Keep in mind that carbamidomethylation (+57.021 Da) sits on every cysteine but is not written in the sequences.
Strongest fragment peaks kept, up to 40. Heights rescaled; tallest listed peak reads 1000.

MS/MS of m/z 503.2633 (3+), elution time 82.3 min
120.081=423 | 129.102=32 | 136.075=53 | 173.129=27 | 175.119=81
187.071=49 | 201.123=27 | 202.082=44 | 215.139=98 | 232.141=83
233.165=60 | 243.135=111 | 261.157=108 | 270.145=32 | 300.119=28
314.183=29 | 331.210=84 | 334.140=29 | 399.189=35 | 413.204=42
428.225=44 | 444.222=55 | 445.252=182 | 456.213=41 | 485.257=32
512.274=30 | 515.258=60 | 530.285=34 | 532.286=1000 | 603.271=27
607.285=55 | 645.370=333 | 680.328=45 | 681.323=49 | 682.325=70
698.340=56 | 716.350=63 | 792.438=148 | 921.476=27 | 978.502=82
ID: IESTVGEFLSNVGR (99%)
Calculated monoisotopic mass: 1506.7678 Da | Bond coverage: 10 of 13 | Protein: Uncharacterized protein (KIW84_076661, A0A9D4VX45) | Organism: Pisum sativum | Measured neutral mass: 1506.768 Da
Matched peaks: [(120.081, "Imm-F"), (173.129, "internal-TV-CO"), (175.119, "y1"), (187.071, "internal-GE"), (201.123, "internal-TV"), (202.082, "internal-SN"), (215.139, "a2"), (232.141, "y2"), (243.135, "b2"), (314.183, "y3-NH3"), (331.210, "y3"), (334.140, "internal-GEF"), (413.204, "b4-H2O"), (428.225, "y4-NH3"), (445.252, "y4"), (512.274, "b5-H2O"), (515.258, "y5-NH3"), (530.285, "b5"), (532.286, "y5"), (645.370, "y6"), (698.340, "b7-H2O"), (716.350, "b7"), (792.438, "y7"), (921.476, "y8"), (978.502, "y9")]

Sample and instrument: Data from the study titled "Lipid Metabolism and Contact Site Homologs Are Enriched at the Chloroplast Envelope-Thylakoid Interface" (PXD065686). Origin (species): Lathyrus oleraceus. Sample conditions: material: chloroplast membrane fraction; extract: sucrose gradient membrane fraction, in-gel tryptic digest. Proteins were cut into peptides with trypsin. Instrument used: Orbitrap Eclipse.